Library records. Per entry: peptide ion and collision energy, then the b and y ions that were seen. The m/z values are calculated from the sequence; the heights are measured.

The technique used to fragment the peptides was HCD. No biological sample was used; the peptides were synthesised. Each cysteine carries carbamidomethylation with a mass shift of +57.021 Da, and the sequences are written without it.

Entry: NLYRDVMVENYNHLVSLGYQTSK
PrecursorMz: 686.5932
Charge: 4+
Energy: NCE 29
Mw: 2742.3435
peak_list:
- {mz: 892.435, y: 100.00, ion: "b7"}
- {mz: 683.336, y: 97.71, ion: "y6"}
- {mz: 876.931, y: 87.35, ion: "y15 2+"}
- {mz: 883.452, y: 82.76, ion: "y8"}
- {mz: 761.394, y: 81.59, ion: "b6"}
- {mz: 839.413, y: 79.30, ion: "y21 3+"}
- {mz: 812.410, y: 67.82, ion: "y14 2+"}
- {mz: 926.465, y: 52.88, ion: "y16 2+"}
- {mz: 982.520, y: 43.68, ion: "y9"}
- {mz: 228.134, y: 29.88, ion: "b2"}
- {mz: 662.326, y: 25.29, ion: "b5"}
- {mz: 796.420, y: 25.29, ion: "y7"}
- {mz: 335.193, y: 22.99, ion: "y3"}
- {mz: 626.314, y: 22.99, ion: "y5"}
- {mz: 463.251, y: 21.84, ion: "y4"}
- {mz: 991.503, y: 21.84, ion: "b8"}
- {mz: 1095.604, y: 20.69, ion: "y10"}
- {mz: 616.835, y: 19.54, ion: "y11 2+"}
- {mz: 974.473, y: 19.54, ion: "b16 2+"}
- {mz: 881.422, y: 18.40, ion: "b14 2+"}
- {mz: 147.113, y: 17.24, ion: "y1"}
- {mz: 673.857, y: 17.24, ion: "y12 2+"}
- {mz: 234.145, y: 14.94, ion: "y2"}
- {mz: 755.388, y: 14.94, ion: "y13 2+"}
- {mz: 824.880, y: 14.94, ion: "b13 2+"}
- {mz: 930.957, y: 14.94, ion: "b15 2+"}
- {mz: 381.201, y: 13.79, ion: "b6 2+"}
- {mz: 991.986, y: 12.65, ion: "y17 2+"}
- {mz: 877.107, y: 11.49, ion: "y22 3+"}
- {mz: 1120.546, y: 8.04, ion: "b9"}
- {mz: 1232.663, y: 8.04, ion: "y11"}
- {mz: 446.721, y: 6.90, ion: "b7 2+"}
- {mz: 547.299, y: 5.75, ion: "b4"}
- {mz: 1059.526, y: 5.75, ion: "b18 2+"}
- {mz: 331.666, y: 4.60, ion: "b5 2+"}
- {mz: 398.714, y: 4.60, ion: "y7 2+"}
- {mz: 496.255, y: 4.60, ion: "b8 2+"}

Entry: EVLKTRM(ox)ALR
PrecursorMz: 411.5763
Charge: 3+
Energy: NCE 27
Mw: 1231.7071
peak_list:
- {mz: 502.805, y: 100.00, ion: "y8 2+"}
- {mz: 382.216, y: 58.84, ion: "y6 2+"}
- {mz: 446.263, y: 56.49, ion: "y7 2+"}
- {mz: 229.118, y: 22.35, ion: "b2"}
- {mz: 175.119, y: 10.59, ion: "y1"}
- {mz: 552.340, y: 8.23, ion: "y9 2+"}
- {mz: 331.692, y: 5.88, ion: "y5 2+"}
- {mz: 437.744, y: 5.88, ion: "b7 2+"}
- {mz: 359.240, y: 3.53, ion: "y3"}
- {mz: 288.203, y: 1.18, ion: "y2"}
- {mz: 364.227, y: 1.18, ion: "b6 2+"}
- {mz: 506.276, y: 1.18, ion: "y4"}

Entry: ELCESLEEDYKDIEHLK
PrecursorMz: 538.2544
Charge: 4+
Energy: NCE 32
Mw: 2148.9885
peak_list:
- {mz: 709.844, y: 100.00, ion: "y11 2+"}
- {mz: 645.322, y: 60.01, ion: "y10 2+"}
- {mz: 523.287, y: 49.00, ion: "y8 2+"}
- {mz: 754.409, y: 32.01, ion: "y6"}
- {mz: 809.902, y: 30.00, ion: "y13 2+"}
- {mz: 580.801, y: 28.00, ion: "y9 2+"}
- {mz: 766.386, y: 21.00, ion: "y12 2+"}
- {mz: 260.197, y: 20.00, ion: "y2"}
- {mz: 397.256, y: 20.00, ion: "y3"}
- {mz: 147.113, y: 18.99, ion: "y1"}
- {mz: 243.134, y: 18.99, ion: "b2"}
- {mz: 441.756, y: 16.00, ion: "y7 2+"}
- {mz: 526.298, y: 16.00, ion: "y4"}
- {mz: 639.382, y: 14.00, ion: "y5"}
- {mz: 882.504, y: 12.00, ion: "y7"}
- {mz: 619.239, y: 11.00, ion: "b5"}
- {mz: 636.628, y: 11.00, ion: "y15 3+"}
- {mz: 349.194, y: 9.00, ion: "y8 3+"}
- {mz: 403.165, y: 8.00, ion: "b3"}
- {mz: 320.195, y: 6.00, ion: "y5 2+"}
- {mz: 874.423, y: 5.00, ion: "y14 2+"}
- {mz: 1045.568, y: 5.00, ion: "y8"}
- {mz: 511.259, y: 4.00, ion: "y12 3+"}
- {mz: 532.207, y: 4.00, ion: "b4"}
- {mz: 377.708, y: 3.00, ion: "y6 2+"}
- {mz: 1160.595, y: 3.00, ion: "y9"}
- {mz: 199.132, y: 2.00, ion: "y3 2+"}
- {mz: 387.536, y: 2.00, ion: "y9 3+"}
- {mz: 430.551, y: 2.00, ion: "y10 3+"}
- {mz: 540.270, y: 2.00, ion: "y13 3+"}
- {mz: 954.438, y: 1.00, ion: "y15 2+"}
- {mz: 1289.637, y: 1.00, ion: "y10"}